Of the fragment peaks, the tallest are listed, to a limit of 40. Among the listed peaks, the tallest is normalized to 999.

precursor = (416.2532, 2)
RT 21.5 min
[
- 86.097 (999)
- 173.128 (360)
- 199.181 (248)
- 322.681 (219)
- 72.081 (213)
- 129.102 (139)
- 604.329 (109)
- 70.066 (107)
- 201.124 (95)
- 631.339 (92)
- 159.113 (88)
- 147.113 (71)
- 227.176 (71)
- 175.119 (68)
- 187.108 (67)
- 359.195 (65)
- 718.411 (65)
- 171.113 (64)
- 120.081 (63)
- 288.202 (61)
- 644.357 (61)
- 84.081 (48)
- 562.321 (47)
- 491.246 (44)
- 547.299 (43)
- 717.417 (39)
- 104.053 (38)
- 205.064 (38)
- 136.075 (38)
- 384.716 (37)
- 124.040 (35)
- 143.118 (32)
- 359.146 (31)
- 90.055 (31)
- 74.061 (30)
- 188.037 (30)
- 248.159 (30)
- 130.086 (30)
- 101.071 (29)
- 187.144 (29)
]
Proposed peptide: ILIDQTK via the M+1 peak (fairly high, 90%) / LGVSTNLK (very low, 5%)
Calculated mass: 829.4909 Da
Peak labels for the first candidate: 74.061 -> Imm-T; 84.081 -> Imm-K-NH3; 86.097 -> Imm-L/I; 101.071 -> Imm-Q; 129.102 -> y1-H2O+; 130.086 -> y1-NH3+; 147.113 -> y1+; 199.181 -> a2+; 227.176 -> b2+; 248.159 -> y2+; 359.195 -> y3-NH3+; 491.246 -> y4+; 604.329 -> y5+; 717.417 -> y6+

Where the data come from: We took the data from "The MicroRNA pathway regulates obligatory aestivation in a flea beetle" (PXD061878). Material from Psylliodes chrysocephalus was analysed. For digestion, trypsin was used. Setup: Q Exactive, HCD.